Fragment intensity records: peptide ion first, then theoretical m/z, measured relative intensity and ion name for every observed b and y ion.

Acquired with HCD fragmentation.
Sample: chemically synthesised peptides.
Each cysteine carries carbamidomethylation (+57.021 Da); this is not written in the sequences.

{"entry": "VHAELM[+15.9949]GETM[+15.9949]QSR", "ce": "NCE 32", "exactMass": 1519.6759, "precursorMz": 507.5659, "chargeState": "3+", "x": [175.119, 237.135, 262.151, 269.126, 308.172, 319.650, 349.171, 390.210, 437.214, 537.245, 550.298, 566.244, 638.293, 697.334, 754.355, 767.335, 824.357, 883.398], "h": [0.459, 0.351, 0.152, 0.159, 0.110, 0.176, 0.263, 0.260, 0.279, 0.267, 1.000, 0.070, 0.718, 0.248, 0.240, 0.095, 0.344, 0.113], "assignment": ["y_1", "b_2", "y_2", "y_4²⁺", "b_3", "y_5²⁺", "b_6²⁺", "y_3", "b_4", "y_4", "b_5", "b_10²⁺", "y_5", "b_6", "b_7", "y_6", "y_7", "b_8"]}

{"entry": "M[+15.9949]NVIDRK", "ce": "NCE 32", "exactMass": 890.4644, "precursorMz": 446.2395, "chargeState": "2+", "x": [147.113, 262.086, 303.214, 361.154, 418.241, 531.325, 630.393, 744.436], "h": [0.345, 0.412, 0.331, 0.371, 0.440, 1.000, 0.619, 0.143], "assignment": ["y_1", "b_2", "y_2", "b_3", "y_3", "y_4", "y_5", "y_6"]}

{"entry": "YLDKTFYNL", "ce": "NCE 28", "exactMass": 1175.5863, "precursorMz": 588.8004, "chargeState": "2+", "x": [132.102, 246.145, 277.155, 392.182, 409.208, 520.277, 621.324, 768.393, 785.419, 900.446, 931.456, 1013.530, 1045.499], "h": [0.276, 0.329, 0.386, 0.133, 0.046, 0.082, 0.122, 0.333, 0.094, 1.000, 0.448, 0.227, 0.170], "assignment": ["y_1", "y_2", "b_2", "b_3", "y_3", "b_4", "b_5", "b_6", "y_6", "y_7", "b_7", "y_8", "b_8"]}

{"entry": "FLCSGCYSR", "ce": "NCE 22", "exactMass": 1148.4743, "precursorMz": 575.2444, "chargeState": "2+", "x": [175.119, 261.160, 421.190, 425.214, 445.168, 501.710, 508.222, 565.244, 585.245, 642.266, 725.275, 729.298, 888.338, 889.329, 975.370, 1002.413], "h": [0.021, 0.506, 0.276, 0.038, 0.780, 0.160, 0.036, 0.015, 0.049, 0.202, 0.010, 0.469, 0.008, 1.000, 0.004, 0.032], "assignment": ["y_1", "b_2", "b_3", "y_3", "y_7²⁺", "y_8²⁺", "b_4", "b_5", "y_4", "y_5", "b_6", "y_6", "b_7", "y_7", "b_8", "y_8"]}